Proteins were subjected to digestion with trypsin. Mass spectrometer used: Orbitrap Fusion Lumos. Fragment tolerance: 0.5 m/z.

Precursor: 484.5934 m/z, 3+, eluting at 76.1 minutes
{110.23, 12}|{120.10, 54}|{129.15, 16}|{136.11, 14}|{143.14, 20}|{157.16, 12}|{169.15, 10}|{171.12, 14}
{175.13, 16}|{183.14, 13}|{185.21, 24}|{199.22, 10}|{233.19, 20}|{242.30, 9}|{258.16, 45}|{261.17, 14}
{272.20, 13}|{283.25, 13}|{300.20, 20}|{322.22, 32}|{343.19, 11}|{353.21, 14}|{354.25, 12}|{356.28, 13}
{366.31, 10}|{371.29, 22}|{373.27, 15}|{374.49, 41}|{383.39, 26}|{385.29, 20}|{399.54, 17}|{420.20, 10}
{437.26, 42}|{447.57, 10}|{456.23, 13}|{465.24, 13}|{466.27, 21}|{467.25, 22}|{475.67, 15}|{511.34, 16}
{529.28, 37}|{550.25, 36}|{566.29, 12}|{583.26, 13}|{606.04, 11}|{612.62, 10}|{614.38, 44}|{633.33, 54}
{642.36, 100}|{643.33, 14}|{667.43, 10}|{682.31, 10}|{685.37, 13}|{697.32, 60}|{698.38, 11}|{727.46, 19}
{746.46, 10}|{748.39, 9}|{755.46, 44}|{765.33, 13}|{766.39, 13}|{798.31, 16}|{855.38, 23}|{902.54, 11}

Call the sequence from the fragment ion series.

Neutral precursor mass: 1450.758 Da, from m/z 484.5934 at charge 3+.

Take water plus a proton (19.018) as the start and read the y series from the C-terminus:
y1 175.13: +156.11 = R
y2 322.22: +147.09 = a mass that would fit F, or M(+15.99)
y3 437.26: +115.04 = D
y4 550.25: +112.99 = L/I
y5 697.32: +147.07 = F
Going from the last y ion to the whole peptide (MH+): 754.45 = a gap, left open

Reading the b ions from the N-terminus, with a proton (1.007) as the start:
b2 272.20: +271.19 = a gap that fits D + R (order open)
b3 385.29: +113.09 = L/I
b5 529.28: +143.99 = a gap that fits G + S (order open)
b6 642.36: +113.08 = L/I
b7 755.46: +113.10 = L/I
b8 902.54: +147.08 = F

What the steps support is [271.19 Da]L[143.99 Da]LLFLD[147.09 Da]R; they leave the rest open. L stands for leucine or isoleucine, which have the same mass.

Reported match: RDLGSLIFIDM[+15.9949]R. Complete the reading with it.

The gap of 271.19 is RD, calculated 271.128.
The gap of 143.99 is GS, calculated 144.053.
The gap of 147.09 is M[+15.9949], calculated 147.035.
The peptide's calculated mass is 1450.760 Da.

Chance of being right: 99%
Annotated peaks: immonium F at 120.10; a1 at 129.15; y1-H2O at 157.16; y1 at 175.13; b2 at 272.20; y2 at 322.22; b3 at 385.29; y3-NH3 at 420.20; y3 at 437.26; b5 at 529.28; y4 at 550.25; b10++ at 566.29; b6 at 642.36; b6 iso1 at 643.33; y5 at 697.32; y5 iso1 at 698.38; b7 at 755.46; b8 at 902.54